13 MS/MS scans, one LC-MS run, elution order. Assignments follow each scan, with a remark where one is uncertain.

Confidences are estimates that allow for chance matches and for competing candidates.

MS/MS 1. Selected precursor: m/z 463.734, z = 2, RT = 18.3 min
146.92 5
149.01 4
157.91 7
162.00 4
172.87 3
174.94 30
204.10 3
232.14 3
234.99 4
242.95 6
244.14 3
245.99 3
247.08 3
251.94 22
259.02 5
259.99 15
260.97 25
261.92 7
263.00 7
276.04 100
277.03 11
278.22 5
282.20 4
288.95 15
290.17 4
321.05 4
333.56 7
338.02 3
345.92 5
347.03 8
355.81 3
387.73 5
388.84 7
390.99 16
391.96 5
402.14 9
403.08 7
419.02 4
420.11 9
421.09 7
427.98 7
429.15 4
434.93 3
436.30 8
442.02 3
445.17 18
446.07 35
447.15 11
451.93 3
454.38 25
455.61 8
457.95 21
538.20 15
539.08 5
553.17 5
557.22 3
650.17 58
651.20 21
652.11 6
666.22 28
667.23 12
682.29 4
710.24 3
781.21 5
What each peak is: y1 +R 174.94; y2 +T 276.04; y3 +D 390.99; y4 +F 538.20; y5 +K 666.22; b2 +MQ 259.99; b5 +KFD 650.17; b2-NH3 242.95; parent-H2O²⁺ 454.38; y3 isotope 391.96; y4 isotope 539.08; b5 isotope 651.20; y5 isotope 667.23
Match: MQKFDTR via the M+1 peak (95%)
Calculated mass: 924.4487 Da; From protein: Glycine--tRNA ligase alpha subunit (glyQ, P67026)

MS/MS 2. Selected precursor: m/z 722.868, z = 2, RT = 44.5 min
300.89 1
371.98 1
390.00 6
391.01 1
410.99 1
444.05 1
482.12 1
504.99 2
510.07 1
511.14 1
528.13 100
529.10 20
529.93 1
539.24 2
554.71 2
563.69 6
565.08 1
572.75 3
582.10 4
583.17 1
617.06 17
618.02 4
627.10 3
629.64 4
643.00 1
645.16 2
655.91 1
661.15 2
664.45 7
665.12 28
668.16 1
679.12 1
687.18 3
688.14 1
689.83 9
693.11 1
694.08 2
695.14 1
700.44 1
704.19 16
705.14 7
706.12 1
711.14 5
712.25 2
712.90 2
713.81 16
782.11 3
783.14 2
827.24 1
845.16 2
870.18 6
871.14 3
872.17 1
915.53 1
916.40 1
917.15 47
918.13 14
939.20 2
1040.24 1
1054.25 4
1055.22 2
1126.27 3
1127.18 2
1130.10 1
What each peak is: y5 661.15; y12²⁺ 665.12; b10²⁺ 528.13
Match: DTGIGIPERDQSR via the M+1 peak (95%)
Calculated mass: 1442.7114 Da; From protein: Signal transduction histidine-protein kinase BarA (barA, P0AEC7)

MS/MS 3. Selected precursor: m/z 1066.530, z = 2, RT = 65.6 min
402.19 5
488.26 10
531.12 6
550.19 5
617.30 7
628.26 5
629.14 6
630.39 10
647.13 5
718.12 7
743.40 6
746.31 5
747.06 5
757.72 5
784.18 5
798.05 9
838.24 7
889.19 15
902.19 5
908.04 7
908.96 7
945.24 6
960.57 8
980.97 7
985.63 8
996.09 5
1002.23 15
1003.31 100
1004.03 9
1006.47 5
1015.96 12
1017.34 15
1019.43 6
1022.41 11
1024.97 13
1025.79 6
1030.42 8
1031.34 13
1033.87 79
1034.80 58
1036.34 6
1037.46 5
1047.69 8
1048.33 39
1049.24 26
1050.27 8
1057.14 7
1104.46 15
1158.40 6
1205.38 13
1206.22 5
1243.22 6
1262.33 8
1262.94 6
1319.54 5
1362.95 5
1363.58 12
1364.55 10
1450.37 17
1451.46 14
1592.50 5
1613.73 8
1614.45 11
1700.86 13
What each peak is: y3 +KVR 402.19; y4 +E 531.12; y5 +V 630.39; y8 +GSD 889.19; y9 +A 960.57; y10 +G 1017.34; y11 +S 1104.46; y12 +T 1205.38; y13 +G 1262.33; y14 +T 1363.58; y15 +S 1450.37; y16 +Y 1613.73; y17 +S 1700.86; y19²⁺ +M(+15.99)L 980.97; y12 isotope 1206.22; y14 isotope 1364.55; y15 isotope 1451.46
Match: VAM(+15.99)LSYSTGTSGAGSDVEKVR via the M+1 peak (99%)
Calculated mass: 2130.0263 Da; From protein: Phosphate acetyltransferase (pta, P0A9M8)

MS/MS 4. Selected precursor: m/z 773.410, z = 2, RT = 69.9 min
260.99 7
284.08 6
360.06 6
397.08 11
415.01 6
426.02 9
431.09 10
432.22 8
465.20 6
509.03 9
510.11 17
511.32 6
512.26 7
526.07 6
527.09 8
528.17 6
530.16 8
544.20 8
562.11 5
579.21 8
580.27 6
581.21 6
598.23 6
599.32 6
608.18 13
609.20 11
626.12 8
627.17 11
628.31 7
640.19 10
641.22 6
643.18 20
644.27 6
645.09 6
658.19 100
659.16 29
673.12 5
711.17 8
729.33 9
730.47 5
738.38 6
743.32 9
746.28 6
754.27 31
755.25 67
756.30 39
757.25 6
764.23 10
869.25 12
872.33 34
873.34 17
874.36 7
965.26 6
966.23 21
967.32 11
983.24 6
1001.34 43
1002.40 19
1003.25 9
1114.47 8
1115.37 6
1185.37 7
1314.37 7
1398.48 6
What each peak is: y5 658.19; y7 +TL 872.33; y8 +E 1001.34; y9 +I 1114.47; y10 +A 1185.37; b3 +VME 360.06; b4 +A 431.09; b5 +I 544.20; b6 +E 673.12; b12 1398.48; y3-NH3 415.01; y5-H2O 640.19; y6-NH3 754.27; y8-H2O 983.24; b5-H2O 526.07; b5-NH3 527.09; b8-H2O 869.25; b9-H2O 966.23; a7 746.28; y5 isotope 659.16; y7 isotope 873.34; b9-H2O isotope 967.32; y8 isotope 1002.40; y9 isotope 1115.37
Match: VMEAIETLPEREK via the M+1 peak (99%)
Calculated mass: 1543.7916 Da; From protein: RNA polymerase sigma factor FliA (fliA, P0AEM8)

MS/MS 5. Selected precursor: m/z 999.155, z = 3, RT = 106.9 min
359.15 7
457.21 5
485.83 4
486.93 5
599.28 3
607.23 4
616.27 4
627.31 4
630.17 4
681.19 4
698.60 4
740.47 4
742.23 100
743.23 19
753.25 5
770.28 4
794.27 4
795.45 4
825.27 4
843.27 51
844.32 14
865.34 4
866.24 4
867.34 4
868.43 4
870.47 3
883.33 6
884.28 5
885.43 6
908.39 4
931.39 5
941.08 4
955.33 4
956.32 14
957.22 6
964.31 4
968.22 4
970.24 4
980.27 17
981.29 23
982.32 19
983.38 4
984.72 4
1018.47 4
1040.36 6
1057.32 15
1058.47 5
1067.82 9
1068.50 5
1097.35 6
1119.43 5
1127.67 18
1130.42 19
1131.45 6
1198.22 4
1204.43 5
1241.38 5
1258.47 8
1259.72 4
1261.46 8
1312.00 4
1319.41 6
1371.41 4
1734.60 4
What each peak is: y3 +SPR 359.15; y7 742.23; y8 +T 843.27; y9 +L 956.32; y11 +FT 1204.43; y12 +G 1261.46; b9 883.33; b11 +VD 1097.35; b13 +SG 1241.38; b17 1734.60; b22²⁺ 1127.67; y8-H2O 825.27; y10-NH3 1040.36; b7-NH3 681.19; b8-H2O 794.27; b9-H2O 865.34; b9-NH3 866.24; b10-H2O 964.31; b21-H2O²⁺ 1067.82; y10 or y20²⁺ 1057.32; y7 isotope 743.23; y8 isotope 844.32; y9 isotope 957.22
Match: ALTAVQNNAVDSGQDYSGFTLTPSAQSPR (90%)
Calculated mass: 2994.4319 Da; From protein: Glutarate 2-hydroxylase (glaH, P76621); Cleavage: one end was not made by the enzyme

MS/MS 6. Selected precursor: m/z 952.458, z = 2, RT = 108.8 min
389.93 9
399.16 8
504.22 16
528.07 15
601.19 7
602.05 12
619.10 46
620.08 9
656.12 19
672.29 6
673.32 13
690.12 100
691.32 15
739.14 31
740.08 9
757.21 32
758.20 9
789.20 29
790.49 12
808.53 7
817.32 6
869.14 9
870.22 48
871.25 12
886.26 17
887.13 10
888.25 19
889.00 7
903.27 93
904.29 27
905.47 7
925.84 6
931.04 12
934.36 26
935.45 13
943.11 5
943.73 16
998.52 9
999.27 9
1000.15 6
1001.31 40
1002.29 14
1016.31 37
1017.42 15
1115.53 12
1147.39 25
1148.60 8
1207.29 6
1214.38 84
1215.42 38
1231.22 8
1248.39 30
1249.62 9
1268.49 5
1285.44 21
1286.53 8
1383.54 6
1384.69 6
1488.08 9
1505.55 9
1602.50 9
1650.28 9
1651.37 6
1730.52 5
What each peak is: y4 389.93; y5 +N 504.22; y6 +D 619.10; y7 +A 690.12; y8 +V 789.20; y9 +N 903.27; y10 +L 1016.31; y11 +M 1147.39; y12 +T 1248.39; y14 +EQ 1505.55; y15²⁺ +Q 817.32; b3 +(+26.02)-MIQ 399.16; b4 +E 528.07; b5 +Q 656.12; b6 +T 757.21; b7 +M 888.25; b8 +L 1001.31; b10 +NV 1214.38; b11 +A 1285.44; y6-H2O 601.19; y6-NH3 602.05; y9-NH3 886.26; y10-NH3 999.27; b6-H2O 739.14; b7-H2O 870.22; b11-NH3 1268.49; b12-NH3 1383.54; y6 isotope 620.08; b6 isotope 758.20; y9-NH3 isotope 887.13; y9 isotope 904.29; y10-NH3 isotope 1000.15; b8 isotope 1002.29; y10 isotope 1017.42; b10 isotope 1215.42; b11 isotope 1286.53; b12-NH3 isotope 1384.69
Match: (+26.02)-MIQEQTMLNVADNSGAR (90%)
Calculated mass: 1902.8928 Da; From protein: Large ribosomal subunit protein uL14 (rplN, P0ADY5)

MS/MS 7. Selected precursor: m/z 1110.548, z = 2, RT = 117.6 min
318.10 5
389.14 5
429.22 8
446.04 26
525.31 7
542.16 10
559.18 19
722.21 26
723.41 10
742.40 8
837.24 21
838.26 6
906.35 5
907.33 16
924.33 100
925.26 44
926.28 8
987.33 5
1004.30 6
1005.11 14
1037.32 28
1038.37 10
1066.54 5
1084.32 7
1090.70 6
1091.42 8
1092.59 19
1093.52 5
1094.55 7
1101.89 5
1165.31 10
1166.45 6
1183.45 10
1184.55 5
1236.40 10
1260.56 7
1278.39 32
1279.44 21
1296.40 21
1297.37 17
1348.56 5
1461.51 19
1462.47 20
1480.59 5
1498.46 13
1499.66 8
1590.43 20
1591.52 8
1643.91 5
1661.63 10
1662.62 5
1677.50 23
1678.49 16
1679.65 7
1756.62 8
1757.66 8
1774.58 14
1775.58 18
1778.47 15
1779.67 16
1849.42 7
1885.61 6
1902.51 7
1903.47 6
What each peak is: no ion series assigned
Match: unidentified

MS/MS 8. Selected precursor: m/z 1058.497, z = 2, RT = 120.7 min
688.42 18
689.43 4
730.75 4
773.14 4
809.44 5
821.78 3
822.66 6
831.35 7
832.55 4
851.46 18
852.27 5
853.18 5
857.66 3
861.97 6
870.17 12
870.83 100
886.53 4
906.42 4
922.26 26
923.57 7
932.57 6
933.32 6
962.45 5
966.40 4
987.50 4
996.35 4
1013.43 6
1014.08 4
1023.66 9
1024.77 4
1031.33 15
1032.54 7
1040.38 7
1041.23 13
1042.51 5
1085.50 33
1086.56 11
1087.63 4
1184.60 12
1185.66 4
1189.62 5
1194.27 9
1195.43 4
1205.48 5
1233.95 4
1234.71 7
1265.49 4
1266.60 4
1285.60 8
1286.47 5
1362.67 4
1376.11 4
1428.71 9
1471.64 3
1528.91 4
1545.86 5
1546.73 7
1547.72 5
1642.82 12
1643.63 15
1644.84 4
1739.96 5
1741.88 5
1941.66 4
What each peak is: y6 688.42; y7 +Y 851.46; y9 +YA 1085.50; y10 +V 1184.60; y11 +T 1285.60; y13 +PY 1545.86; y14 +P 1642.82; y15 +P 1739.96; y15²⁺ 870.83; y16²⁺ +C 922.26; b8 831.35; b10 +TV 1031.33; b12 +YA 1265.49; b13 +Y 1428.71; b10-H2O 1013.43; a14 1471.64; y6 isotope 689.43; b8 isotope 832.55; y7 isotope 852.27; y9 isotope 1086.56; y10 isotope 1185.66; b12 isotope 1266.60; y11 isotope 1286.47; y14 isotope 1643.63
Match: SGECPPPYTVYAYANSLQR (99%)
Calculated mass: 2114.9731 Da; From protein: Glucose-1-phosphatase (agp, P19926)

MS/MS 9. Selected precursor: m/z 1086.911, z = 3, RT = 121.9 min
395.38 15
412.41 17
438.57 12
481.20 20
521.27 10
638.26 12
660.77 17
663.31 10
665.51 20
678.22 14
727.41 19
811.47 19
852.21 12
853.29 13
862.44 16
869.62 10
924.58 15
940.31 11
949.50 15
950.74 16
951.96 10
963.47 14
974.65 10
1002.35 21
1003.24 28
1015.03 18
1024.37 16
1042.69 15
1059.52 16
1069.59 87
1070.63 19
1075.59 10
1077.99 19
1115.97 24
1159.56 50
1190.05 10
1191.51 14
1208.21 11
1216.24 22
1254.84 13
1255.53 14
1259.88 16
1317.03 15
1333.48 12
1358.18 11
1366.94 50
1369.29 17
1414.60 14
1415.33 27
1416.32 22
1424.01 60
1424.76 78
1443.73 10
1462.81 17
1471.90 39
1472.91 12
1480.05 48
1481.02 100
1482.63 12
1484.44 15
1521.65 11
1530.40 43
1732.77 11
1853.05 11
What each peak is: y6 678.22; y8 +AL 862.44; y9 +S 949.50; y11 +NQ 1191.51; y18²⁺ 1003.24; y20²⁺ +LI 1115.97; y21²⁺ +S 1159.56; y22²⁺ +L 1216.24; y23²⁺ +S 1259.88; y24²⁺ +N 1317.03; y25²⁺ +T 1366.94; y26²⁺ +N 1424.01; y27²⁺ +I 1481.02; y28²⁺ +V 1530.40; b4 412.41; b12 1254.84; y26-H2O²⁺ 1415.33; y27-H2O²⁺ 1471.90; b9-NH3 924.58; b26-H2O²⁺ 1369.29; b8-NH3 or y22³⁺ 811.47; y19²⁺ or y10-H2O 1059.52
Match: AQVINTNSLSLITQN(+0.98)NINKNQSALSSSIER (20%); AQVINTNSLSLITQNNIN(+0.98)KNQSALSSSIER (20%); AQVINTNSLSLITQNN(+0.98)INKNQSALSSSIER (20%); AQVINTNSLSLITQ(+0.98)NNINKNQSALSSSIER (10%)
The fragments leave the site open.

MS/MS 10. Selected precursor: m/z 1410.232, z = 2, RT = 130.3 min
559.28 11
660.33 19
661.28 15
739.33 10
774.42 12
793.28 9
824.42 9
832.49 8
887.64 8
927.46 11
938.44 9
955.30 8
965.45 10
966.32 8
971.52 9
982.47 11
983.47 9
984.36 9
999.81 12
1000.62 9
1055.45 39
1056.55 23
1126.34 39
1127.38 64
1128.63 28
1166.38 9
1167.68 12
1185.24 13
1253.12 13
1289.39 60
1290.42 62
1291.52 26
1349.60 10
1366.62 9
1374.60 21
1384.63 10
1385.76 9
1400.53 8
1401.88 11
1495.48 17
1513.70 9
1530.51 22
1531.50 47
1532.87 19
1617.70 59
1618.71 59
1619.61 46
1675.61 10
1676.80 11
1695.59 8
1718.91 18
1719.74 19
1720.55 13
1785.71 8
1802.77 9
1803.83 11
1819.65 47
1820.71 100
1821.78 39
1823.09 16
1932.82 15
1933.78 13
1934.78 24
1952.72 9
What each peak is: y10 1055.45; y11 +A 1126.34; y14 +LQY 1530.51; y15 +S 1617.70; y17 +TT 1819.65; y18 +I 1932.82; b15-H2O 1675.61; y12 or b12 1289.39; y10 isotope 1056.55; y15 isotope 1618.71; y18 isotope 1933.78
Match: LTTLQDNTITTSLQYAN(-17.03)GQITLNGQK (30%); LTTLQDNTITTSLQYANGQ(-17.03)ITLNGQK (5%)
The fragments leave the site open.

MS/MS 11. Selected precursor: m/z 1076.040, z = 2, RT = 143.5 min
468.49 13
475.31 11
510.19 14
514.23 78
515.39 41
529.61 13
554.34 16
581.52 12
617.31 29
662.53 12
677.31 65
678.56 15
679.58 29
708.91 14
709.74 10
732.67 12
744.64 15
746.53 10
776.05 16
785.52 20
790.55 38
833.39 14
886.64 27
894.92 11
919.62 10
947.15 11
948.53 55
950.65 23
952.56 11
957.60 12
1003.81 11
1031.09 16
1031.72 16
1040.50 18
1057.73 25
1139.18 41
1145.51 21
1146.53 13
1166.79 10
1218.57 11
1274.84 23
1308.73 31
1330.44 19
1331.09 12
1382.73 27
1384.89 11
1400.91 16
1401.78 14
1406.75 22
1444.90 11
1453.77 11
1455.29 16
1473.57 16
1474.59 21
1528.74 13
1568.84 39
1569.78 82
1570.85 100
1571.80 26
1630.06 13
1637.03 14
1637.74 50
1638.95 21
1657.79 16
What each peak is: y4 514.23; y5 +Y 677.31; y6 +L 790.55; y10²⁺ 679.58; y12 +PD 1569.78; y12²⁺ 785.52; b6 581.52; b13 1473.57
Match: LAAPDLPDYC(+57.02)MLLYPELR via the M+1 peak (50%)

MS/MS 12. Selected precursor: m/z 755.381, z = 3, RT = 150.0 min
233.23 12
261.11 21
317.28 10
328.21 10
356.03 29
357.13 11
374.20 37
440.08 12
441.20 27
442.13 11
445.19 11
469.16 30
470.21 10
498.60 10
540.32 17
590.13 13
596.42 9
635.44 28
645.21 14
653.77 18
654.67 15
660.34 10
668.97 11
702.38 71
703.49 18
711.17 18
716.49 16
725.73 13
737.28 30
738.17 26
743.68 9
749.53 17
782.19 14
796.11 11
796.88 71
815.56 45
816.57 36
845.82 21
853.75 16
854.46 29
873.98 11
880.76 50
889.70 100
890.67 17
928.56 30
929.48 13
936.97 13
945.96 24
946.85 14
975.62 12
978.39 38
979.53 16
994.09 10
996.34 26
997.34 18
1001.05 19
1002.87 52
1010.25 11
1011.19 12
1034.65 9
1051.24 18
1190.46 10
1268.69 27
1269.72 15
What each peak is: y3 +AVK 317.28; y7 702.38; y8 +L 815.56; y9 +L 928.56; y12 +PNE 1268.69; y16²⁺ 853.75; y17²⁺ +A 889.70; y18²⁺ +I 945.96; y19²⁺ +L 1002.87; b2 +EM 261.11; b3 +L 374.20; b6 +IAD(+37.95) 711.17; b9 +GID 996.34; b12²⁺ +PNE 668.97; b19²⁺ 1010.25; b5-H2O 540.32; b9-H2O 978.39; b13-H2O²⁺ 716.49; b19-H2O²⁺ 1001.05; y7 isotope 703.49; y9 isotope 929.48; b9-H2O isotope 979.53; b9 isotope 997.34; y12 isotope 1269.72
Match: EMLIADGIDPNELLNSLAAVK and a calcium ion in place of two protons (+37.947 Da), position not fixed by the fragments (90%)
From protein: DNA-binding protein H-NS (hns, P0ACG0)

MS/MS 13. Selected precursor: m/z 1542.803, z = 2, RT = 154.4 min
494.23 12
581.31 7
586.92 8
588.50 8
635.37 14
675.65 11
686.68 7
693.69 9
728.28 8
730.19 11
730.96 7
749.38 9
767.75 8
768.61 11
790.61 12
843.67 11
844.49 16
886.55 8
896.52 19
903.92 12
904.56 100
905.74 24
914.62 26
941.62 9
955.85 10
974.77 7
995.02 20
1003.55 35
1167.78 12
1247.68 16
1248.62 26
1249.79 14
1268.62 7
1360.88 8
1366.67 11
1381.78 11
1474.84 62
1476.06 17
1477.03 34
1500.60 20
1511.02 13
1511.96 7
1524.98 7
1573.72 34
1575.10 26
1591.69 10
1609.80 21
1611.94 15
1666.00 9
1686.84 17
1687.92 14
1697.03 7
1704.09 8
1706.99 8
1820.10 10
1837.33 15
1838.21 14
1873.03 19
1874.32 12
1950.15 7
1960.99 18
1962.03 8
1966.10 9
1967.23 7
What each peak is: y4 494.23; y8 904.56; y9 +V 1003.55; y11 +ED 1247.68; y12 +I 1360.88; y14 +VN(+0.98) 1575.10; y15²⁺ +I 844.49; y18 +SGE 1960.99; b7 730.19; b8 +I 843.67; b9 +A 914.62; b13 1268.62; b15 +EI 1511.02; b16 +V 1609.80; y7-NH3 790.61; b9-H2O 896.52; b17-H2O 1706.99; b18-H2O 1820.10; b19-NH3 1950.15; a17 1697.03; y8 isotope 905.74; b15 isotope 1511.96; y18 isotope 1962.03
Match: DTGTIEIIAPLSGEIVN(+0.98)IEDVPDVVFAEK (70%); DTGTIEIIAPLSGEIVNIEDVPDVVFAEK via the M+1 peak (20%)
Either deamidation, or the instrument picked a heavier isotope.
From protein: PTS system glucose-specific EIIA component (crr, P69783)

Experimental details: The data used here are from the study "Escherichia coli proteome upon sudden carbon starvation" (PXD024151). Source species: Escherichia coli. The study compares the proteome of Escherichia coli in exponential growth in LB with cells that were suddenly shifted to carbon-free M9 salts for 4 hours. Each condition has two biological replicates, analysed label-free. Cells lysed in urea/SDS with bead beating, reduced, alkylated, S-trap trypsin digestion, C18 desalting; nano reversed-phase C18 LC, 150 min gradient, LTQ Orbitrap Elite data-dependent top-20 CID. Sample conditions: material: cells. Cleaved with trypsin. Peptides were fragmented with CID and the spectra were recorded on LTQ Orbitrap Elite. The fragment scans are low resolution (about ±0.5 m/z).